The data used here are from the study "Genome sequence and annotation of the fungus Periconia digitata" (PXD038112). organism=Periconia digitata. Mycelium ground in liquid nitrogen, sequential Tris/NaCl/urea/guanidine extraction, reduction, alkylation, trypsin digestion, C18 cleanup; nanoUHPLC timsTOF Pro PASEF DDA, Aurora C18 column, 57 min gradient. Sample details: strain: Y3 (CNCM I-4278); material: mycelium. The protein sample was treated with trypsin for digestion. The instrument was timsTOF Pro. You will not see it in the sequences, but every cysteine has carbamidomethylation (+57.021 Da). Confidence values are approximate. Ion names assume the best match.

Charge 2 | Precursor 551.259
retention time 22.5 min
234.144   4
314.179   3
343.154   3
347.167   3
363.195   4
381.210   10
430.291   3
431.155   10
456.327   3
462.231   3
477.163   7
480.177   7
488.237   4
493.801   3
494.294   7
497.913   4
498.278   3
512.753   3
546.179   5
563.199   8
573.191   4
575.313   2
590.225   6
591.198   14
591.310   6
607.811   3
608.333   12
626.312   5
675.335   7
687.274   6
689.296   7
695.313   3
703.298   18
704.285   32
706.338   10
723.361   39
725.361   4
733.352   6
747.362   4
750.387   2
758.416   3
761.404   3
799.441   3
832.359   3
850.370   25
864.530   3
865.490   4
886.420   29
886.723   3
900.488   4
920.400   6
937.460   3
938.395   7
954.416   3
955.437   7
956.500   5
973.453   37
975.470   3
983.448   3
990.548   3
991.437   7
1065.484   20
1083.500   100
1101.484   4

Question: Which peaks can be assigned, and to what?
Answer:
- y2 +SK, 234.144
- y3 +F, 381.210
- y4 +L, 494.294
- y5 +N, 608.333
- y6 +D, 723.361
- y7 +Y, 886.420
- y8 +S, 973.453
- y3-H2O, 363.195
- y5-NH3, 591.310
- y6-NH3, 706.338
- y8-H2O, 955.437
- b4-NH3, 477.163
- b5-NH3, 591.198
- b6-H2O, 703.298
- b6-NH3, 704.285
- b7-H2O, 850.370
- internal NLFS, 462.231

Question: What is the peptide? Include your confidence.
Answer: QSYDNLFSK (prob. 0.99)

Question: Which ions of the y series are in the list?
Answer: y2, y3, y4, y5, y6, y7 and y8.

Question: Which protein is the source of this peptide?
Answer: Uncharacterized protein (PDIGIT_LOCUS6694, A0A9W4UCF4), residues 293 to 301.

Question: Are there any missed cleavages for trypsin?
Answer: There are none.

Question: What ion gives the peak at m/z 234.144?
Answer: m/z 234.144 is labelled y2, which refers to the last 2 residues (SK), charge 1+.